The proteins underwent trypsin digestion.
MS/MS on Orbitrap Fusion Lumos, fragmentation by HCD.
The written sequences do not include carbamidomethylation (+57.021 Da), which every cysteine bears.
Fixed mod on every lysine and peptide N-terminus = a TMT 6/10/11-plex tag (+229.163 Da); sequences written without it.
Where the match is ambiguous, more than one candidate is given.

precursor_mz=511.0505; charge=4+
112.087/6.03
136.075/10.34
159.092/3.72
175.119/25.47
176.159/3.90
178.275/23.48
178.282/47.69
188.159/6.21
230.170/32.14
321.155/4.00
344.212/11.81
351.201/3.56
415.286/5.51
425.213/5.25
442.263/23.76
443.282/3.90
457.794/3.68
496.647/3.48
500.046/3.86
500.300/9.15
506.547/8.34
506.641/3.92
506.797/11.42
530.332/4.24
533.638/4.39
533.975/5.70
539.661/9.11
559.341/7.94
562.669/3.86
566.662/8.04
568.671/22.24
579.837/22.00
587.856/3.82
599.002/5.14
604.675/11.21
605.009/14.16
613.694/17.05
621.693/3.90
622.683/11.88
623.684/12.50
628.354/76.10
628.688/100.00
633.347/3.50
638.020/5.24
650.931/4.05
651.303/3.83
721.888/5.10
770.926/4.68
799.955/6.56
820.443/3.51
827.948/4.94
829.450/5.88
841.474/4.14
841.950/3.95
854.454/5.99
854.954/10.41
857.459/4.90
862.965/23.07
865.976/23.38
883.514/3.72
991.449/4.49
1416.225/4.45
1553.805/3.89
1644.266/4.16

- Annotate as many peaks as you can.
  175.12 [y1], 425.21 [y3], 883.51 [y5], 442.26 [y5^2], 799.96 [y9^2], 533.64 [y9^3], 566.66 [y10^3], 344.21 [b1], 443.28 [b2], 500.30 [b3], 579.84 [b6^2], 539.66 [b8^3], 568.67 [b9^3], 321.16 [y2-17], 415.29 [a2], 506.55 [p-18^4], 506.80 [p-17^4], 112.09 [immonium R-17], 136.08 [immonium Y], 159.09 [immonium W], 230.17 [whole tag], 533.98 [y9^3 13C]

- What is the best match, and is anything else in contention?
  NVGWKDKTSYR, high, 99%

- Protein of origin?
  Cartilage oligomeric matrix protein (COMP, A0A8C0TII3, Canis lupus), residues 672 to 682.

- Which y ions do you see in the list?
  y1, y3, y5, y9 and y10.

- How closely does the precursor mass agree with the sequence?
  The error is +0.2 ppm relative to the theoretical m/z of 511.0504.